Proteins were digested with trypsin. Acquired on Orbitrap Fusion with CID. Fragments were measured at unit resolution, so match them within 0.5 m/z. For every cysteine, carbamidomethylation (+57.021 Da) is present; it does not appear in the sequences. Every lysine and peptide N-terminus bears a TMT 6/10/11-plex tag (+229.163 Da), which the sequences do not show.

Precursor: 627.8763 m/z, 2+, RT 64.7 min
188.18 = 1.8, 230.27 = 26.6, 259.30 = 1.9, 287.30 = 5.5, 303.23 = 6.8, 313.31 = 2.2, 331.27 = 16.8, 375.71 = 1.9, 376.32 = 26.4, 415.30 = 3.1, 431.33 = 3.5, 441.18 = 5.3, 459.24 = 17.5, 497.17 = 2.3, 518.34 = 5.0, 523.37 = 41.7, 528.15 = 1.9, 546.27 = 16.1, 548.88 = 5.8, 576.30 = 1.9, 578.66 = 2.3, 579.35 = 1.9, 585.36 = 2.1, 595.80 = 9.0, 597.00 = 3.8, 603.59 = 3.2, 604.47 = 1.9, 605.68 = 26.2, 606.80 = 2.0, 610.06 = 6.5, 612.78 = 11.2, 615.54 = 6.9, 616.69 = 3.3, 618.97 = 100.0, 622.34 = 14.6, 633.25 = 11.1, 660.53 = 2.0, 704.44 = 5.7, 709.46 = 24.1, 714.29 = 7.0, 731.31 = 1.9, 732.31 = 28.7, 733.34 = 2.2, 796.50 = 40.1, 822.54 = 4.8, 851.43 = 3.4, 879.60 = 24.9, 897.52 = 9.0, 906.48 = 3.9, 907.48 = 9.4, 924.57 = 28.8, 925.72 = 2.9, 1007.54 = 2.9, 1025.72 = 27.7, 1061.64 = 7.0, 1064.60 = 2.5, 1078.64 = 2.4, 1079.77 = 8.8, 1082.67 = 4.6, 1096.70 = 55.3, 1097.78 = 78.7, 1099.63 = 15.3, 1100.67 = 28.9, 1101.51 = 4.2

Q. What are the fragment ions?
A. {"376.32": "y1", "523.37": "y2", "622.34": "y3", "709.46": "y4", "796.50": "y5", "924.57": "y6", "331.27": "b1", "459.24": "b2", "546.27": "b3", "633.25": "b4", "732.31": "b5", "879.60": "b6", "906.48": "y6-H2O", "907.48": "y6-NH3", "303.23": "a1", "431.33": "a2", "518.34": "a3", "704.44": "a5", "618.97": "prec-H2O(2+)", "733.34": "b5 iso1", "925.72": "y6 iso1"}

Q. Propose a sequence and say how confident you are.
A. TQSSVFK
Conf.: secure